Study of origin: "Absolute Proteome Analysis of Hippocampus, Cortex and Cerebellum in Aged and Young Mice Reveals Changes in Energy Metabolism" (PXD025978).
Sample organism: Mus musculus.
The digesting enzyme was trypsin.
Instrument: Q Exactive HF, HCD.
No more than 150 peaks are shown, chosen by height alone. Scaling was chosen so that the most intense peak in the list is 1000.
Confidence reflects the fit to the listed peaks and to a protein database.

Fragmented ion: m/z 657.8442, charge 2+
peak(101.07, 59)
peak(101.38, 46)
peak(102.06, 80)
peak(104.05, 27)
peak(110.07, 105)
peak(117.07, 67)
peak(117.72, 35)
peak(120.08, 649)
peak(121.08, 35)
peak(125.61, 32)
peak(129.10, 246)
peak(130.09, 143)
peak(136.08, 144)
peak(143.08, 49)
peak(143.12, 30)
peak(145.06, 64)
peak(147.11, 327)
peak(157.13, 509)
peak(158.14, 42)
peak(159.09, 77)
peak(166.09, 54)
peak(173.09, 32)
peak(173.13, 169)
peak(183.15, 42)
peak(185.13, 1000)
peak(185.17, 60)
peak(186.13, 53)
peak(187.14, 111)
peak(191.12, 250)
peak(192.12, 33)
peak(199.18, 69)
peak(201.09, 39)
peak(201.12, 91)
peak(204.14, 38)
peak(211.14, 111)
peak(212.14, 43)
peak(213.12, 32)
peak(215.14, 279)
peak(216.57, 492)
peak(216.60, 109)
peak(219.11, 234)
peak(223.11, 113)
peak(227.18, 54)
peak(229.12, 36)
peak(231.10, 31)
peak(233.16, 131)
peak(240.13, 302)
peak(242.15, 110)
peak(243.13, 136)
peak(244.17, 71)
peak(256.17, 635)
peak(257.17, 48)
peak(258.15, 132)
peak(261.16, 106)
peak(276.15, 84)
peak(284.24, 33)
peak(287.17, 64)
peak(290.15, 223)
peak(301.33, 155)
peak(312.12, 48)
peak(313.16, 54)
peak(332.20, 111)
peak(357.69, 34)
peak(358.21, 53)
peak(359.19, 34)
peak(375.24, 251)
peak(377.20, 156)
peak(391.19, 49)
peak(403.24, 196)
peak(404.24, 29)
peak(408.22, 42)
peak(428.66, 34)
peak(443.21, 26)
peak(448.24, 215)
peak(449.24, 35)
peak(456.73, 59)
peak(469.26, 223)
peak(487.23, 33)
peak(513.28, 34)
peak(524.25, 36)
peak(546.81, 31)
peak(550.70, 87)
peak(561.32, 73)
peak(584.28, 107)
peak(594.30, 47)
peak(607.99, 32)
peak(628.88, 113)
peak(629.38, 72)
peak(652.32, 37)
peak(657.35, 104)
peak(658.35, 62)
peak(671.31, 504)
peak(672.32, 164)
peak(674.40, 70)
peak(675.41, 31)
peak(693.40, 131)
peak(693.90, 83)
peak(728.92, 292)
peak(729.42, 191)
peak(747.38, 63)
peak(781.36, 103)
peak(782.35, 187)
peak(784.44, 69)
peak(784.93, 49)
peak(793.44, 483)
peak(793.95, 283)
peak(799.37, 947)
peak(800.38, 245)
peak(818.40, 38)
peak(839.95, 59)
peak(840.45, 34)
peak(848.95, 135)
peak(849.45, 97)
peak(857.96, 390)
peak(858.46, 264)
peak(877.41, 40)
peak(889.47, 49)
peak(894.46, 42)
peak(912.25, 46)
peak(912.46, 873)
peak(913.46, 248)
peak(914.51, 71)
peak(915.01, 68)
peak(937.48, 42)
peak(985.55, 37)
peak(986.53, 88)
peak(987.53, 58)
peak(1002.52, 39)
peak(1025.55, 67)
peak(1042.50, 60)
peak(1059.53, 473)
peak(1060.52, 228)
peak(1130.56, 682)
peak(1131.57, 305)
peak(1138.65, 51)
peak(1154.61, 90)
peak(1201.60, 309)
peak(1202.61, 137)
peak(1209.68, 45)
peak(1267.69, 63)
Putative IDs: {"IAAFLQSDRFF": "confident, 99%"}
Mods: none; Chemical formula: C63H91N15O16; Error: -2.3 ppm; Cleavages seen: 10 of 10; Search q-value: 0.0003; From protein: Glutathione S-transferase Mu 5 (Gstm5, P48774); Location: 197-207; Species: Mus musculus; Termini: one end was not made by the enzyme; Residues the ladder does not order: none
Explained peaks: 101.07 = Q immonium; 120.08 = F immonium; 121.08 = F immonium 13C; 143.08 = internal AA; 157.13 = a2; 158.14 = a2 13C; 166.09 = y1; 185.13 = b2; 186.13 = b2 13C; 191.12 = internal AF-CO; 192.12 = internal AF-CO 13C; 219.11 = internal AF; 233.16 = internal FL-CO; 242.15 = internal LQ; 256.17 = b3; 257.17 = b3 13C; 261.16 = internal FL; 290.15 = internal AAF; 313.16 = y2; 332.20 = internal AFL; 375.24 = a4; 391.19 = y6-H2O^2; 403.24 = b4; 404.24 = b4 13C; 456.73 = y7^2; 469.26 = y3; 487.23 = internal QSDR; 584.28 = y4; 671.31 = y5; 672.32 = y5 13C; 781.36 = y6-H2O; 782.35 = y6-NH3; 799.37 = y6; 800.38 = y6 13C; 912.46 = y7; 913.46 = y7 13C; 1042.50 = y8-NH3; 1059.53 = y8; 1060.52 = y8 13C; 1130.56 = y9; 1131.57 = y9 13C; 1201.60 = y10